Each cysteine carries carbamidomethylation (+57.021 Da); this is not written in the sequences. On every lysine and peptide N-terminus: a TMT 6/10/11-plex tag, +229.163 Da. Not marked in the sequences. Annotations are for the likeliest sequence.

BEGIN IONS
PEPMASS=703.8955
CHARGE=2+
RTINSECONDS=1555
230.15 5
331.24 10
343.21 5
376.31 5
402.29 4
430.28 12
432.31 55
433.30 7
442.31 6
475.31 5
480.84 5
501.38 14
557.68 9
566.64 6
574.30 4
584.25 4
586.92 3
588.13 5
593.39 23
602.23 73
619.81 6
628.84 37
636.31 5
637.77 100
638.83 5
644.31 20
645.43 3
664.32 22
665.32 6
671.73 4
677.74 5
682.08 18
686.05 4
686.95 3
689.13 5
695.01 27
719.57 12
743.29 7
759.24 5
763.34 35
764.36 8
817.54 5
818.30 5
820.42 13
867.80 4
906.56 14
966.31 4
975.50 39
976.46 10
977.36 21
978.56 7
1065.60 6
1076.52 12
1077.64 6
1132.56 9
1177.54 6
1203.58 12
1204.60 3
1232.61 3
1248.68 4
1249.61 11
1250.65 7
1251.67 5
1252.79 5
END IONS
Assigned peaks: 331.24 [b1] | 402.29 [a2] | 430.28 [b2] | 432.31 [y4] | 433.30 [y4 isotope] | 501.38 [b3] | 636.31 [a4] | 644.31 [y6] | 645.43 [y6 isotope] | 664.32 [b4] | 665.32 [b4 isotope] | 695.01 [parent-H2O++] | 743.29 [y7] | 763.34 [b5] | 764.36 [b5 isotope] | 906.56 [y8] | 975.50 [b7] | 976.46 [b7 isotope] | 977.36 [y9] | 978.56 [y9 isotope] | 1076.52 [y10] | 1077.64 [y10 isotope] | 1232.61 [b10]
Top candidate: TVAYVPDVTGR (firm)
Error: -0.3 ppm
Cleavages seen: 7 of 10
Cleavage: one end was not made by the enzyme
Residues the ladder does not order: P6-D7, V8-G10

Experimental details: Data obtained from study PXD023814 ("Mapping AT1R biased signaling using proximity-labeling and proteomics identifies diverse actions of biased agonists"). The origin of the sample is Homo sapiens. Sample details: material: cells (streptavidin-enriched proximity-labeled proteins); genotype: doxycycline-inducible AT1R-APEX overexpression; extract: biotin-streptavidin enrichment; method: TMT multiplexed labeling, Orbitrap. Cleavage enzyme: trypsin. The experiment used CID for fragmentation. Low-resolution MS/MS; allow 0.5 m/z on fragment masses.